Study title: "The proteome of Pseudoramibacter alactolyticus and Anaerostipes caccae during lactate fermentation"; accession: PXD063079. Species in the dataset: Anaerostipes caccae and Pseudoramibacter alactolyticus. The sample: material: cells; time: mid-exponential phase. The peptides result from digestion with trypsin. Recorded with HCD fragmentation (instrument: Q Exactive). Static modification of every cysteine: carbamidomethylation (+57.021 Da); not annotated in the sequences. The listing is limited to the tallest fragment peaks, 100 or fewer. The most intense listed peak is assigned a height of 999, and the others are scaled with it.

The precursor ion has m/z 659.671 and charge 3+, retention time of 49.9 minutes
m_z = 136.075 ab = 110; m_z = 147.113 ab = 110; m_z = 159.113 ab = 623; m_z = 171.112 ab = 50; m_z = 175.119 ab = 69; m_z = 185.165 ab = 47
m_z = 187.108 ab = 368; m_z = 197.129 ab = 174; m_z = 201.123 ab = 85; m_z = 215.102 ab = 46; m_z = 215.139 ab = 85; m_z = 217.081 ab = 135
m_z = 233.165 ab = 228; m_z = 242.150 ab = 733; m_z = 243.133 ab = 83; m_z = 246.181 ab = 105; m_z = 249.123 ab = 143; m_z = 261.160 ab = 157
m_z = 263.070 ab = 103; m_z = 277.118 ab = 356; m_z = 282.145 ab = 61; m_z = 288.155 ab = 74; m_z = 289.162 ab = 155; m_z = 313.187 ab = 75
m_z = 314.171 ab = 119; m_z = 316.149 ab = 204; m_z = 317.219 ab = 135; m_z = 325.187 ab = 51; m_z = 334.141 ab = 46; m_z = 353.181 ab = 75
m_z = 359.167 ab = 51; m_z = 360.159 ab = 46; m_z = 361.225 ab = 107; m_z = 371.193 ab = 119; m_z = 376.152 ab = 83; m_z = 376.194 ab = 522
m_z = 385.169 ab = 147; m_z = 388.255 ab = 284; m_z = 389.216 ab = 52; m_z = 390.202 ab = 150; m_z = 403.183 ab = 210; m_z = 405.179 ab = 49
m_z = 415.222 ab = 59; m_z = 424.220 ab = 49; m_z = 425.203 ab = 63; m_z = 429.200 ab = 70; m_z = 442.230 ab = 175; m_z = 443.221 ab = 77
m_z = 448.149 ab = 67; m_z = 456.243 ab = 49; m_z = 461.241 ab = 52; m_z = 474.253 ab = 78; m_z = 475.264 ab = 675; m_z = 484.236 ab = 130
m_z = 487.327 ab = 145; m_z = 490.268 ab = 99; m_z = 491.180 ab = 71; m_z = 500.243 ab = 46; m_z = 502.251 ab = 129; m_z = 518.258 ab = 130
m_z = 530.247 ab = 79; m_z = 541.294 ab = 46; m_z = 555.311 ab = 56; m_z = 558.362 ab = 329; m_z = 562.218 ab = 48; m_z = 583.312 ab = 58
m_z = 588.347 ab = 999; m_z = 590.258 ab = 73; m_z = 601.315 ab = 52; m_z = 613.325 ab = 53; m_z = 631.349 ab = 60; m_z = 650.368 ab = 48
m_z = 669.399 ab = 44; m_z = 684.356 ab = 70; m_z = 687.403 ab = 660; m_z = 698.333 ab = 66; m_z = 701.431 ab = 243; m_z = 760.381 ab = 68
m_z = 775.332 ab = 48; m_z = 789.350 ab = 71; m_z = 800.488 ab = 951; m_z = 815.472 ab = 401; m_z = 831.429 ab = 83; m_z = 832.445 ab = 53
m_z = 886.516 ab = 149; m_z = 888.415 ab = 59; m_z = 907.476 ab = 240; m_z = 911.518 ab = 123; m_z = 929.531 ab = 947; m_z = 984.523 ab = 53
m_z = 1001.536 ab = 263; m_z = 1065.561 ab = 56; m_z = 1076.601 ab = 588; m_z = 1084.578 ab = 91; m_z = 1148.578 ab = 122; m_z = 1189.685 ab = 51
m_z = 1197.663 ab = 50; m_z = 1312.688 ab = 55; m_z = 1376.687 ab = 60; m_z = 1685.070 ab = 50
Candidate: SVTDVVDIM[+15.9949]DANILVSGGR
Match confidence: 99%
Mods: oxidation on M9; Elemental formula: C82H141N23O31S; Matched intensity: 40%; Bonds covered: 15 of 18; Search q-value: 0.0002; Source protein: Electron transfer flavoprotein FAD-binding domain protein (etfA, B0M9M9); Position in protein: 215-233
Labelled peaks: y1 = 175.12, y3 = 289.16, y4 = 376.19, y5 = 475.26, y6 = 588.35, y7 = 701.43, y8 = 815.47, y9 = 886.52, y10 = 1001.54, y11 = 1148.58, y13 = 1376.69, b2 = 187.11, b3 = 288.16, b4 = 403.18, b5 = 502.25, b6 = 601.32, y4-NH3 = 359.17, y11-CH4SO = 1084.58, y12-CH4SO = 1197.66, y13-CH4SO = 1312.69, b4-H2O = 385.17, b5-H2O = 484.24, b6-H2O = 583.31, b7-H2O = 698.33, a2 = 159.11, a5 = 474.25, int. DVV = 314.17, int. VTD = 316.15, int. DIM[+15.9949] = 376.15, int. VTDV = 415.22, int. DVVD = 429.20, int. M[+15.9949]DAN = 448.15, int. DIM[+15.9949]D = 491.18
Likely interfering peptide: GALFEIEAVAAVK/2 at m/z 659.38, with y1 = 147.11, b3 = 242.15, y2 = 246.18, y3 = 317.22, y4 = 388.26, b4 = 389.22, y5 = 487.33, b5 = 518.26, y6 = 558.36, b6 = 631.35, y7 = 687.40, y8 = 800.49, b8 = 831.43, y9 = 929.53, y10 = 1076.60, y11 = 1189.69